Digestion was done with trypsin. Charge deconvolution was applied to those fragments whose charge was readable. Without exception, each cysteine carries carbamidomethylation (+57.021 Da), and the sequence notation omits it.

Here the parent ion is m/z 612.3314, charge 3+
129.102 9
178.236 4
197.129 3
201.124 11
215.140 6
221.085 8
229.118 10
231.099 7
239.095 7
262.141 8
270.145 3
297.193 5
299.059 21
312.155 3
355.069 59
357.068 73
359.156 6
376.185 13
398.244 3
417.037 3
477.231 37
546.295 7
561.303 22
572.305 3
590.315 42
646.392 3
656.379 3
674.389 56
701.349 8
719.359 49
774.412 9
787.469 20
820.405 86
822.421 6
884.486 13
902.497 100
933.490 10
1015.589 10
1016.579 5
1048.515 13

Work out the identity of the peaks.
y(2) +DK 262.141
y(3) +N 376.185
y(4) +T 477.231
y(5) +L 590.315
y(6) +E 719.359
y(7) +T 820.405
y(8) +I 933.490
y(9) +D 1048.515
b(3) +KPA 297.193
b(4) +T 398.244
b(5) +Y 561.303
b(6) +L 674.389
b(7) +L 787.469
b(8) +D 902.497
b(9) +I 1015.589
y(1)-18 129.102
y(3)-17 359.156
y(5)-18 572.305
y(6)-18 701.349
b(6)-18 656.379
b(8)-18 884.486
a(6) 646.392
internal-IT-18 197.129
internal-LD-28 201.124
internal-IT 215.140
internal-LD 229.118
internal-TE 231.099
internal-PAT 270.145
internal-PATYL 546.295

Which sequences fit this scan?
KPATYLLDITELTNDK
Confidence: 99%

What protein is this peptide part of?
Sortilin-related receptor (LOC113495973, A0A7E5VR08, Trichoplusia ni), residues 2098 to 2113.